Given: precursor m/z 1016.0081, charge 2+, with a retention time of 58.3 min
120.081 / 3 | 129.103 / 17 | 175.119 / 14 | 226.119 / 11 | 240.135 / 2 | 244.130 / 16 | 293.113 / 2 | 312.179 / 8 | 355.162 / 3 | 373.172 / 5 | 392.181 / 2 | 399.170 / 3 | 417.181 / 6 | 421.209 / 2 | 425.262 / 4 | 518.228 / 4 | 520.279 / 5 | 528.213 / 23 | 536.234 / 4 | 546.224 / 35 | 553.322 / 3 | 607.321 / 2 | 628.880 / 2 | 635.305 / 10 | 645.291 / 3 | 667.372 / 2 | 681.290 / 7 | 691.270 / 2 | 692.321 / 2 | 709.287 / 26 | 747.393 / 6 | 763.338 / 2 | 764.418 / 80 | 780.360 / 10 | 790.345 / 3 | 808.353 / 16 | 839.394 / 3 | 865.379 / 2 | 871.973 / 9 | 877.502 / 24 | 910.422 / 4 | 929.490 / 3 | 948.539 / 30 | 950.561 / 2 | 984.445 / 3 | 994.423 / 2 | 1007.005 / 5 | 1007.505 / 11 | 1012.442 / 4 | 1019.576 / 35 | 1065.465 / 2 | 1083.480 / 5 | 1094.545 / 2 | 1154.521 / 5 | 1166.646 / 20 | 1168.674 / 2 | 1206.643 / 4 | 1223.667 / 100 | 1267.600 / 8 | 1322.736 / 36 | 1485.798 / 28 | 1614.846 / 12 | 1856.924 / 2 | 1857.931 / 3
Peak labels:
* 120.081 = F immonium
* 175.119 = y1
* 244.130 = int. DK
* 293.113 = int. EY
* 312.179 = y2
* 355.162 = int. DKE-H2O
* 373.172 = int. DKE
* 392.181 = int. EYV
* 399.170 = b3-H2O
* 417.181 = b3
* 421.209 = int. KEY
* 425.262 = y3
* 518.228 = a4
* 520.279 = int. KEYV
* 528.213 = b4-H2O
* 536.234 = int. DKEY
* 546.224 = b4
* 553.322 = y4
* 681.290 = a5
* 691.270 = b5-H2O
* 709.287 = b5
* 747.393 = y6-NH3
* 764.418 = y6
* 780.360 = a6
* 790.345 = b6-H2O
* 808.353 = b6
* 865.379 = b7
* 871.973 = y15^2
* 877.502 = y7
* 929.490 = y16^2
* 948.539 = y8
* 984.445 = a8
* 1007.005 = parent-H2O^2
* 1007.505 = parent-NH3^2
* 1012.442 = b8
* 1019.576 = y9
* 1065.465 = b9-H2O
* 1083.480 = b9
* 1154.521 = b10
* 1166.646 = y10
* 1206.643 = y11-NH3
* 1223.667 = y11
* 1267.600 = b11
* 1322.736 = y12
* 1485.798 = y13
* 1614.846 = y14
Assignment: [+42.0106]-MDKEYVGFAALPNQLHR [firm]
Modifications: acetylation on the N-terminus | Theoretical neutral mass: 2030.0044 Da | Explained intensity: 90% | Protein match: Septin-1 (SEPTIN1, Q8WYJ6) | Protein positions: 6-22

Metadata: Sample species: Homo sapiens. Note that fragmentation was by HCD.